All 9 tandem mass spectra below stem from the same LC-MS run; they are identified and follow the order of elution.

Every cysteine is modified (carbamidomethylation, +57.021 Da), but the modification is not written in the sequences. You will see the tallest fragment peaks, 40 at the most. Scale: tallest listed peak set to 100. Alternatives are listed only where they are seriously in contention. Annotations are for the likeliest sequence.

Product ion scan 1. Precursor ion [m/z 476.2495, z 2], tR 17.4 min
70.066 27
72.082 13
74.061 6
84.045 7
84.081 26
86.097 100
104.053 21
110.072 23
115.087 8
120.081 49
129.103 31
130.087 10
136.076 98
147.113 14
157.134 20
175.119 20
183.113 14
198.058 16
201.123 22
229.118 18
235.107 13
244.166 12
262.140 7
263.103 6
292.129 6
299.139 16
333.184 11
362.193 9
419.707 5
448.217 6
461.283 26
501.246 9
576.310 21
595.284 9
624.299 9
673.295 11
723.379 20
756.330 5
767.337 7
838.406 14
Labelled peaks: {"y1": 147.113, "y4": 461.283, "y5": 576.310, "y6": 723.379, "y6^2": 362.193, "y7": 838.406, "y7^2": 419.707, "b2": 229.118, "y1-H2O": 129.103, "y1-NH3": 130.087, "a2": 201.123, "int(DF-CO)": 235.107, "int(DF)": 263.103, "imm K-NH3": 84.081, "imm L/I": 86.097, "imm F": 120.081}
Peptide candidates:
1. LDFDSARK - 99%

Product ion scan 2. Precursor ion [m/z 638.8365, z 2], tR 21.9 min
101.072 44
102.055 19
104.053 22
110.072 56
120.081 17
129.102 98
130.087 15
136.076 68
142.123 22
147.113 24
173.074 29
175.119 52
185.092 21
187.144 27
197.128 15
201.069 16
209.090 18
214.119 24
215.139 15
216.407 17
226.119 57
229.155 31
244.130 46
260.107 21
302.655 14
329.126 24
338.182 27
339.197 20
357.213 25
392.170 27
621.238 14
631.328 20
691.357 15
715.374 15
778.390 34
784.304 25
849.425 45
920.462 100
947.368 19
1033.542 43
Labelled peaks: {"y1": 175.119, "y6": 691.357, "y7": 778.390, "y8": 849.425, "y9": 920.462, "y10": 1033.542, "b2": 244.130, "b3": 357.213, "b2-H2O": 226.119, "imm M": 104.053}
Peptide candidates:
1. DKIAASSMANLR - 99%

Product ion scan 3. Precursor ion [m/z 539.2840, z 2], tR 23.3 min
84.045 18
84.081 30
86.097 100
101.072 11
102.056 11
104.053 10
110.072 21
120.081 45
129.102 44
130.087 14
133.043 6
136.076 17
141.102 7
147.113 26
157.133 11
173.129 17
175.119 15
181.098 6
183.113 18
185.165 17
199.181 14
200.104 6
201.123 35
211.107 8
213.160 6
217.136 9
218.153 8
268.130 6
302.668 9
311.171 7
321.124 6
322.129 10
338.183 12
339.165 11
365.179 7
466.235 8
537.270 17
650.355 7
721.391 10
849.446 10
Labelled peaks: {"y1": 147.113, "y3": 365.179, "y4": 466.235, "y5": 537.270, "y6": 650.355, "y7": 721.391, "y9": 849.446, "y1-H2O": 129.102, "y1-NH3": 130.087, "b2-H2O": 211.107, "b3-H2O": 268.130, "b4-H2O": 339.165, "a1": 102.056, "a2": 201.123, "int(GAA)": 200.104, "imm E-H2O": 84.045, "imm K-NH3": 84.081, "imm L/I": 86.097, "imm M": 104.053}
Peptide candidates:
1. EVGAAIATSMK - 99%

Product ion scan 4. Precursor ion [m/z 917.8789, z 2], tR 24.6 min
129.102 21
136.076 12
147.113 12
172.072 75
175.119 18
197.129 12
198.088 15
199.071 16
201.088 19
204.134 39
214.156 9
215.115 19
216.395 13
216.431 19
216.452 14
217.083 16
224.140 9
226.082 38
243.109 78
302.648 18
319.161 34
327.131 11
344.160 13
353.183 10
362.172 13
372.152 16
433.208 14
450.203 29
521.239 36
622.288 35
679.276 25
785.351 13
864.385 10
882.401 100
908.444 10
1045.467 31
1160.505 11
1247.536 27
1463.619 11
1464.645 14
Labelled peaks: {"y1": 147.113, "y2": 204.134, "y3": 319.161, "y4": 450.203, "y5": 521.239, "y6": 622.288, "y7": 785.351, "y8": 882.401, "y9": 1045.467, "y10": 1160.505, "y11": 1247.536, "b2": 172.072, "b3": 243.109, "b4": 372.152, "y1-H2O": 129.102, "b3-NH3": 226.082, "a3": 215.115, "int(ES-H2O)": 199.071, "int(AE)": 201.088, "int(ES)": 217.083, "int(PYT-H2O)": 344.160, "int(PYT)": 362.172, "int(PYTA)": 433.208, "int(PYTAMD)": 679.276, "imm Y": 136.076}
Peptide candidates:
1. NGAESESDYPYTAMDGK - 99%

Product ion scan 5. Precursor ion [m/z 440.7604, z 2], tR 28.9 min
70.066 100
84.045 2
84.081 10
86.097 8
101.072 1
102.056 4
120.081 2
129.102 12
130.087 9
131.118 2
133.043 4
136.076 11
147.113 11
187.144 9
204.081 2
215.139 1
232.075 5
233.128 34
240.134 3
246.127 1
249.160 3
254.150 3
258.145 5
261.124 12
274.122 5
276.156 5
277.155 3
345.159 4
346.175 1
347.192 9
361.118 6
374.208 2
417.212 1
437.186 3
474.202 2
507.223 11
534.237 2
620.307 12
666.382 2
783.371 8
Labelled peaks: {"y1": 147.113, "y6": 666.382, "b2": 215.139, "y1-H2O": 129.102, "y1-NH3": 130.087, "a2": 187.144, "imm K-NH3": 84.081, "imm L/I": 86.097, "imm F": 120.081}
Peptide candidates:
1. TLASTFLK - 90%

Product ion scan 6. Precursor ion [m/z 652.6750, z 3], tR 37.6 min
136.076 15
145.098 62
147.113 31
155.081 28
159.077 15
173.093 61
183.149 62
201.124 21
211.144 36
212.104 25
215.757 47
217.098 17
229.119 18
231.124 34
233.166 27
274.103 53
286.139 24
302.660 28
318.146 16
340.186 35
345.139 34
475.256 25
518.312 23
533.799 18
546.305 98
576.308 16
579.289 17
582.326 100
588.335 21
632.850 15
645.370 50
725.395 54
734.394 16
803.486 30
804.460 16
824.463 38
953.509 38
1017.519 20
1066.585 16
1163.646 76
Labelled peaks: {"y1": 147.113, "y4": 475.256, "y5": 588.335, "y6": 725.395, "y7": 824.463, "y8": 953.509, "y9": 1066.585, "y9^2": 533.799, "y10": 1163.646, "y10^2": 582.326, "y11^2": 632.850, "y15^3": 576.308, "b2": 173.093, "b4": 345.139, "b2-H2O": 155.081, "b3-H2O": 212.104, "a2": 145.098, "int(TG)": 159.077, "int(PL-CO)": 183.149, "int(DL-CO)": 201.124, "int(PL)": 211.144, "int(DL)": 229.119, "int(TGD)": 274.103, "int(GDL)": 286.139, "int(PLE)": 340.186}
Peptide candidates:
1. ATGDLFSTPLEVHIDNVK - 99%

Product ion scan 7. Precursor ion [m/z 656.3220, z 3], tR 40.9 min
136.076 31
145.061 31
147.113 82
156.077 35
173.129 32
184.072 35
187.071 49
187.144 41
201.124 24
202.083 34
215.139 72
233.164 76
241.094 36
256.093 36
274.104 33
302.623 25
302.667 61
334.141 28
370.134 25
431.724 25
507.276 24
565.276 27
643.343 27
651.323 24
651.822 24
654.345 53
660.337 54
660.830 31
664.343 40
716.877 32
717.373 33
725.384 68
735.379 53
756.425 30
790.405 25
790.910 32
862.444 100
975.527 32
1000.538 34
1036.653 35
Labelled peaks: {"y1": 147.113, "y5": 507.276, "y6": 654.345, "y7": 725.384, "y8": 862.444, "y8^2": 431.724, "y9": 975.527, "y12^2": 660.337, "y13^2": 716.877, "y14^2": 790.405, "b3": 202.083, "y12-H2O^2": 651.323, "y12-NH3^2": 651.822, "b3-H2O": 184.072, "b4-H2O": 241.094, "b5-H2O": 370.134, "int(GS)": 145.061, "int(GE)": 187.071, "int(TL-CO)": 187.144, "int(TL)": 215.139, "int(SGE-H2O)": 256.093, "int(SGE)": 274.104, "int(GEF)": 334.141, "y13^2 isotope": 717.373, "y14^2 isotope": 790.910}
Peptide candidates:
1. GGSGEFIENTLHAFSSSVK - 99%

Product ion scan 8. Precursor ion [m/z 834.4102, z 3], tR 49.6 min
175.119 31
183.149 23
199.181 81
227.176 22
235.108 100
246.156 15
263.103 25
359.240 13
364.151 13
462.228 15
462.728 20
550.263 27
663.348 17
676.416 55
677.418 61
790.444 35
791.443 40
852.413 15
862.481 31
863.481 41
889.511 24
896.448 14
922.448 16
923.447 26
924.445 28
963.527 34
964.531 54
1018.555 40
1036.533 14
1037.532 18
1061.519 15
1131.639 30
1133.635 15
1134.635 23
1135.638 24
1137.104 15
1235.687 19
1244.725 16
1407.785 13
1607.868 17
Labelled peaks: {"y7": 790.444, "y8": 889.511, "y9": 1018.555, "y10": 1131.639, "y11": 1244.725, "y12": 1407.785, "y14": 1607.868, "b2": 263.103, "b3": 364.151, "a2": 235.108}
Peptide candidates:
1. DFTDSDNVAEYLIEVSSAELRK - 90%

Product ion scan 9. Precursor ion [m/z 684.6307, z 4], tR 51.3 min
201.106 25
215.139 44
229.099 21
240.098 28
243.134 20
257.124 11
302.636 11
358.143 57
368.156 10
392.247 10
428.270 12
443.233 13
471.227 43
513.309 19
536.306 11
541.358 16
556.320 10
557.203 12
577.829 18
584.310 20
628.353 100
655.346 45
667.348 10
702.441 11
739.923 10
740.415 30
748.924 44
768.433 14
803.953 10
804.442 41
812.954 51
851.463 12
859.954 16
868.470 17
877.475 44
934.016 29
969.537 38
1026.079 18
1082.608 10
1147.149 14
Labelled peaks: {"y3": 428.270, "y4": 541.358, "y6^2": 392.247, "y8^2": 513.309, "y9^2": 577.829, "y10^2": 628.353, "y12^2": 748.924, "y13^2": 812.954, "y14^2": 877.475, "y15^2": 934.016, "y16^2": 969.537, "y17^2": 1026.079, "y18^2": 1082.608, "y19^2": 1147.149, "b2": 215.139, "b4": 443.233, "y12-H2O^2": 739.923, "y12-NH3^2": 740.415, "y13-H2O^2": 803.953, "y13-NH3^2": 804.442, "y14-H2O^2": 868.470, "b6-H2O": 667.348, "b8-H2O": 851.463, "int(PM-CO)": 201.106, "int(PM)": 229.099, "int(EL)": 243.134, "int(QQ)": 257.124, "int(PME)": 358.143, "int(PMEL)": 471.227, "int(PMELL)": 584.310, "int(PMELLA)": 655.346}
Peptide candidates:
1. LTPMELLALEQQITELELELPRR - 99%

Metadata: Organism(s): Echinococcus multilocularis. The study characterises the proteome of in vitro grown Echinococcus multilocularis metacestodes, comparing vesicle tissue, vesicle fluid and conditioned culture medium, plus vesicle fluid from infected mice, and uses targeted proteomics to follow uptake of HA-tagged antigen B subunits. Sample conditions: material: metacestode vesicle tissue; method: nanoLC C18, Q Exactive, data-dependent label-free. Protease: trypsin. Precursor fragmentation: HCD.